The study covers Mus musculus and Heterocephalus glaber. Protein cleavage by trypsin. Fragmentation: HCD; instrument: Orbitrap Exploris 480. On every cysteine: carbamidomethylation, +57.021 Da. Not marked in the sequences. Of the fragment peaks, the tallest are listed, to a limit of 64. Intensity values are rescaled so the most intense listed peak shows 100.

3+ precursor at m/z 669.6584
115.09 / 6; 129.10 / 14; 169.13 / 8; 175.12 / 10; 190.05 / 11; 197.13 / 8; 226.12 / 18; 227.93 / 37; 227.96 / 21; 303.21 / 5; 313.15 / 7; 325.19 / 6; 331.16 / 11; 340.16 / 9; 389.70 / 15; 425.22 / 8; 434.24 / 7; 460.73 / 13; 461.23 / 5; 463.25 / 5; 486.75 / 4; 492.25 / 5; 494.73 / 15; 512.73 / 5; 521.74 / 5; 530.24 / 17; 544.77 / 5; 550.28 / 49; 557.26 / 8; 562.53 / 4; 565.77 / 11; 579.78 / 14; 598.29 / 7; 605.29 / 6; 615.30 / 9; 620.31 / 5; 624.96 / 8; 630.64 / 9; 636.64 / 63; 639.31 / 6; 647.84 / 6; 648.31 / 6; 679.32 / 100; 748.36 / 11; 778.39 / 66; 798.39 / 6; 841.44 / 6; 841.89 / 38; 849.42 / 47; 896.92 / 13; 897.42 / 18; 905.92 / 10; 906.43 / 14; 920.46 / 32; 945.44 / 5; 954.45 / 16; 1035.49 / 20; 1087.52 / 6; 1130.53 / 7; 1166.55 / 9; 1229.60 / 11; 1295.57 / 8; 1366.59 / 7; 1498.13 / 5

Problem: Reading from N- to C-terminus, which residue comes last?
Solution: Arginine, R.

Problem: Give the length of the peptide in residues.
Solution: 18 residues long.

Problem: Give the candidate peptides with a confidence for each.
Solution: VPQSTKAEMDAAVESCKR [99%]

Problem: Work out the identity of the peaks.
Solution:
- 175.12: y1
- 303.21: y2
- 463.25: y3
- 550.28: y4
- 679.32: y5
- 340.16: y5++
- 778.39: y6
- 389.70: y6++
- 849.42: y7
- 425.22: y7++
- 920.46: y8
- 460.73: y8++
- 1035.49: y9
- 1166.55: y10
- 1295.57: y11
- 1366.59: y12
- 798.39: y14++
- 841.89: y15++
- 905.92: y16++
- 954.45: y17++
- 636.64: y17+++
- 197.13: b2
- 325.19: b3
- 841.44: b8
- 486.75: b9++
- 1087.52: b10
- 579.78: b11++
- 1229.60: b12
- 615.30: b12++
- 331.16: y5-H2O++
- 896.92: y16-H2O++
- 897.42: y16-NH3++
- 945.44: y17-H2O++
- 169.13: a2
- 226.12: int(PQ)
- 313.15: int(PQS)
- 906.43: y16++ iso1